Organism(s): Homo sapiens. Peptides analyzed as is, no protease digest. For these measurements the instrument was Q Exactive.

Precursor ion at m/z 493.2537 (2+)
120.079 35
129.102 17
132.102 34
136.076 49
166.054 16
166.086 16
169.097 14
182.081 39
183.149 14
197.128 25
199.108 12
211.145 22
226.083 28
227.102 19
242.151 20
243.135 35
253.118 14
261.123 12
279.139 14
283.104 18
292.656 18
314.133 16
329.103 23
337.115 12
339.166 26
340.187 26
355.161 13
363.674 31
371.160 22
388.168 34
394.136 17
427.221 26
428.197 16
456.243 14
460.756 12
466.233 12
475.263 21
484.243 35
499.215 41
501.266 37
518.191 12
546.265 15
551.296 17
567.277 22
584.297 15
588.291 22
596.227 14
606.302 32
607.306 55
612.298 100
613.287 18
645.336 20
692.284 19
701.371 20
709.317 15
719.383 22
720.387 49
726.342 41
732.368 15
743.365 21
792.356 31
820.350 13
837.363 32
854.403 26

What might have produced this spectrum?
IPESGQNQL
Estimated confidence: 98%
Could also be: none in contention

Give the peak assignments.
  132.102 y1
  211.145 b2
  340.187 b3
  427.221 b4
  484.243 b5
  612.298 b6
  726.342 b7
  854.403 b8
  242.151 y2-H2O
  243.135 y2-NH3
  466.233 b5-H2O
  709.317 b7-NH3
  183.149 a2
  456.243 a5
  314.133 internal-PES
  371.160 internal-PESG
  499.215 internal-PESGQ

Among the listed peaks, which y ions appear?
y1.

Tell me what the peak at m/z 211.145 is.
The peak at m/z 211.145 is b2: the first 2 residues (IP), charge 1+.

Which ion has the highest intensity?
Assignment for m/z 612.298: b6, i.e. the first 6 residues (IPESGQ), charge 1+.

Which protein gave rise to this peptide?
Serine/threonine-protein kinase WNK1 (WNK1, Q9H4A3), residues 2173 to 2181.